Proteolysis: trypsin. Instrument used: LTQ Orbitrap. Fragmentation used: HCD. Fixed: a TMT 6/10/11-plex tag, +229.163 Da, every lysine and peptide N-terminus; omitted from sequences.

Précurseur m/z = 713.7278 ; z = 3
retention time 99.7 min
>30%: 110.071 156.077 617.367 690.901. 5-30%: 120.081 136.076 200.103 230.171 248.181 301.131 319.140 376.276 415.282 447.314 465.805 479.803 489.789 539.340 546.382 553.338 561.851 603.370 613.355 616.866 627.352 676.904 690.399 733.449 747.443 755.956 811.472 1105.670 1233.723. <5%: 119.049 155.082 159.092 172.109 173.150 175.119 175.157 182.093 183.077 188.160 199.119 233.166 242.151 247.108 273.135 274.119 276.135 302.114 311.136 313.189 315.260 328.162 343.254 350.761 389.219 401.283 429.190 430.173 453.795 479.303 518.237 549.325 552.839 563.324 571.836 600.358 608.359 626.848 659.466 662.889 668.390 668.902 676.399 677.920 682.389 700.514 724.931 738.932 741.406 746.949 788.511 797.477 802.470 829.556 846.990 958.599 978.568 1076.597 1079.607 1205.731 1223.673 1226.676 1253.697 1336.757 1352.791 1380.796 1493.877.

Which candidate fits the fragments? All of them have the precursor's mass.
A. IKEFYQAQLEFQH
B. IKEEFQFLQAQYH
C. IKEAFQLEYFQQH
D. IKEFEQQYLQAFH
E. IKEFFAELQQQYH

Answer: B, IKEEFQFLQAQYH. Per candidate, the matched b and y ions number 6 for A, 20 for B, 6 for C, 10 for D and 8 for E.

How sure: 0.99
What each peak is: y1 156.077 | y2 319.140 | y4 518.237 | b1 343.254 | b2 700.514 | b2(2+) 350.761 | b3 829.556 | b3(2+) 415.282 | b4 958.599 | b4(2+) 479.803 | b5 1105.670 | b5(2+) 553.338 | b6 1233.723 | b6(2+) 617.367 | b7 1380.796 | b7(2+) 690.901 | b8 1493.877 | b8(2+) 747.443 | b9(2+) 811.472 | b10(2+) 846.990 | y2-18 301.131 | y3-18 429.190 | y3-17 430.173 | b6-18(2+) 608.359 | b7-17(2+) 682.389 | b8-17(2+) 738.932 | b9-18(2+) 802.470 | a1 315.260 | a6 1205.731 | internal QA-28 172.109 | internal QA 200.103 | internal LQ 242.151 | internal FQ 276.135 | internal LQA 313.189 | internal QAQ 328.162 | internal QFL 389.219 | imm(H) 110.071 | imm(F) 120.081 | imm(Y) 136.076 | cleaved tag 230.171